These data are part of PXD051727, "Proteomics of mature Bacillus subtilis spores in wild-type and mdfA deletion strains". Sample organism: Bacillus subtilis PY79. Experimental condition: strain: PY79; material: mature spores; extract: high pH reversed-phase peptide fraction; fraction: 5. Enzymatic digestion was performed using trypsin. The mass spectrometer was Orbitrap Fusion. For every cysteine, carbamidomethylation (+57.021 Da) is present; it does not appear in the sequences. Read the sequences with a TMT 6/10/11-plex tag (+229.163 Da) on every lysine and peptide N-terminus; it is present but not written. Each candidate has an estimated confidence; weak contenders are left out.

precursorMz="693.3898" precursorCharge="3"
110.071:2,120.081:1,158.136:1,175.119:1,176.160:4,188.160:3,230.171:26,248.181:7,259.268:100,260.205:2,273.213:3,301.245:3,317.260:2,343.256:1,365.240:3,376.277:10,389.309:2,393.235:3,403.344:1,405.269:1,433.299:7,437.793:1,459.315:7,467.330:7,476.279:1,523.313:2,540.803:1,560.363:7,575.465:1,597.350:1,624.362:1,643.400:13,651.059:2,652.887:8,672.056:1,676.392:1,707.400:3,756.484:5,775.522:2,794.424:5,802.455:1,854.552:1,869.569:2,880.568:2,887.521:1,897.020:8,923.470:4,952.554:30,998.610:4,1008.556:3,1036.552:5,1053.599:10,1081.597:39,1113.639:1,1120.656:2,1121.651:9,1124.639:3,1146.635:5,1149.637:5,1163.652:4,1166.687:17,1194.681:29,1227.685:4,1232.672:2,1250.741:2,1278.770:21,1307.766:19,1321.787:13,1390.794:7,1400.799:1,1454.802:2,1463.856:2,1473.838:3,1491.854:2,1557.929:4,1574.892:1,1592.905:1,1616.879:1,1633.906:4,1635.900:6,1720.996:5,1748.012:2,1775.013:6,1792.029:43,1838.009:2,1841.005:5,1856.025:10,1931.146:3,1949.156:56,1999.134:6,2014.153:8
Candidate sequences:
#1 YSKDELIM[Oxidation]TM[Oxidation]K (confidence 0.99)
Monoisotopic mass: 2077.1408 Da
Precursor mass error: +3.3 ppm
Protein: Putative sugar lactone lactonase YvrE (yvrE, O34940)
Location: 61-71
Taxon: Bacillus subtilis
Residues the ladder does not order: S2-D4
Annotation:
376.277 y1
523.313 y2
624.362 y3
393.235 b1
952.554 b4
1081.597 b5
1194.681 b6
1307.766 b7
1454.802 b8
459.315 y2-CH4SO
560.363 y3-CH4SO
707.400 y4-CH4SO
1390.794 b8-CH4SO
1491.854 b9-CH4SO
365.240 a1
1053.599 a5
1166.687 a6
672.056 prec-CH4SO 3+
230.171 tag ion